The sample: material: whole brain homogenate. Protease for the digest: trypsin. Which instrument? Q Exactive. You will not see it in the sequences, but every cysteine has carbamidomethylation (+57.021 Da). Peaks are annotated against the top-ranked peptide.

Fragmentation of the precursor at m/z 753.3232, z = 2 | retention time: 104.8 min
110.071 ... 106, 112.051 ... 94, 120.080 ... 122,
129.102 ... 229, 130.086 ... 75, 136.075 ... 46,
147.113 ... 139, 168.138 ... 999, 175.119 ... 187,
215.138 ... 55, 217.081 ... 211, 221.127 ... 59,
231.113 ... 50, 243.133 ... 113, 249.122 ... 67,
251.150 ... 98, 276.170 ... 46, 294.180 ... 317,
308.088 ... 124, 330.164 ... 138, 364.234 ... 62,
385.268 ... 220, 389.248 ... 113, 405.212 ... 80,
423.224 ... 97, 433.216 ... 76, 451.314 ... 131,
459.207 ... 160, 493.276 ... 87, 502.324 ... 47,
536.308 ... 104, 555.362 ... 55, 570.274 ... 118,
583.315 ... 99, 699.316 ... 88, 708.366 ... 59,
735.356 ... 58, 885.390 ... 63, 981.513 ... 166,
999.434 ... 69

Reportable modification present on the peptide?
Nope.

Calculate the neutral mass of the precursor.
Take the m/z, subtract 1.00728, multiply what remains by 2, and you get 1504.632 Da.

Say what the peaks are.
175.12 y1 | 433.22 y4 | 570.27 y5 | 699.32 y6 | 885.39 y7 | 999.43 y8 | 249.12 b2 | 231.11 b2-H2O | 221.13 a2 | 110.07 H immonium | 120.08 F immonium

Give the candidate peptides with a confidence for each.
FTEENWEHSNGR (confident)

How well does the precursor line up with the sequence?
That is an error of -0.8 ppm, since the calculated m/z is 753.3238.